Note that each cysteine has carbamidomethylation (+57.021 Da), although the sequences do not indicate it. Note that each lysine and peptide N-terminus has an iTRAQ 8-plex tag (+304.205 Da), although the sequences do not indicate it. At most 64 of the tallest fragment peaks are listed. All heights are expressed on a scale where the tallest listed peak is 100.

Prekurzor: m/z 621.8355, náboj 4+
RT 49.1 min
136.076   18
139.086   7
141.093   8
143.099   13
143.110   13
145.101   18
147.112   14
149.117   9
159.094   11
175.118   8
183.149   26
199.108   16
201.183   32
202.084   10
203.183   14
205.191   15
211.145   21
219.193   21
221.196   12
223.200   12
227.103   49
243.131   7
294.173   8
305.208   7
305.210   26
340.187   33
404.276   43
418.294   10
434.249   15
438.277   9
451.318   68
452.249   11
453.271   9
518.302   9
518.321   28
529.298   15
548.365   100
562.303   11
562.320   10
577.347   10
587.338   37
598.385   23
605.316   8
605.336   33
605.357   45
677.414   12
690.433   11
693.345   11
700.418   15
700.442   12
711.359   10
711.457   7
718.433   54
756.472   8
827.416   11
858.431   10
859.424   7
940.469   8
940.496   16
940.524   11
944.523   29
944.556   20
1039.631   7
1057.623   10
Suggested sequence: EQLQDMGLVDLFNPEK
Certainty: fairly confident, 90%
Alternative assignments: n/a
Formula: C96[13C]14H178N26[15N]2O34S; Mass error: -2.5 ppm; Explained intensity: 9%; Source protein: Serpin family C member 1 (SERPINC1, A0ABI7WBG2); Residues: 410-425; Order not shown by the fragments: L3-N13, P14-E15
Annotation: 434.249 = b_1+; 451.318 = y_1+; 562.320 = b_2+; 677.414 = y_3+

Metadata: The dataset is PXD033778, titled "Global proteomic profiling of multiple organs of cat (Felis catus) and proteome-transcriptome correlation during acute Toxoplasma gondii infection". Sample organism: Felis catus. Conditions of this sample: time: 7 days post-infection. The sample was digested using trypsin. Tandem mass spectra were obtained on TripleTOF 5600.